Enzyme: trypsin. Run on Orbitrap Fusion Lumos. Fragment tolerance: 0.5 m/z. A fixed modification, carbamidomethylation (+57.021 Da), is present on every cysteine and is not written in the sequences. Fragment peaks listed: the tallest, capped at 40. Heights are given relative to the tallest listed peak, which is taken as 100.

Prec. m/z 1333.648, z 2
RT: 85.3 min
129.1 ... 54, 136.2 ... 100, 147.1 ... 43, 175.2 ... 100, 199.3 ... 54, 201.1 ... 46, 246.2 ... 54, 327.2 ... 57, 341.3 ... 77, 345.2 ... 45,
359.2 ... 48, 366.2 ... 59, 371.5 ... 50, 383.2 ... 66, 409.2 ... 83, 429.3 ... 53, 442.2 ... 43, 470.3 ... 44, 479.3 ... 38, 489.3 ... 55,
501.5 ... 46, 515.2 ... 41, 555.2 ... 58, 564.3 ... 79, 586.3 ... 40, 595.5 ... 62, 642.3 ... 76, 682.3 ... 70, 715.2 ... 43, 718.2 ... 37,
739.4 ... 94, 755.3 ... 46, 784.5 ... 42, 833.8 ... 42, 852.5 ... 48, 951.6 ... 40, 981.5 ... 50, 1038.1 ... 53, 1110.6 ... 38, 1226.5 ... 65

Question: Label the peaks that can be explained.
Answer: 136.2 is imm Y, 739.4 is y7, 409.2 is y3, 682.3 is y6, 595.5 is y5, 129.1 is y1-H2O, 199.3 is a2, 246.2 is y2, 429.3 is b4, 1038.1 is y19(2+), 981.5 is y9, 852.5 is y8, 755.3 is b6, 147.1 is y1, 1110.6 is y10

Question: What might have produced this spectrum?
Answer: LLSDYYGESVDSVKEELGSGEYVK
How sure: 0.90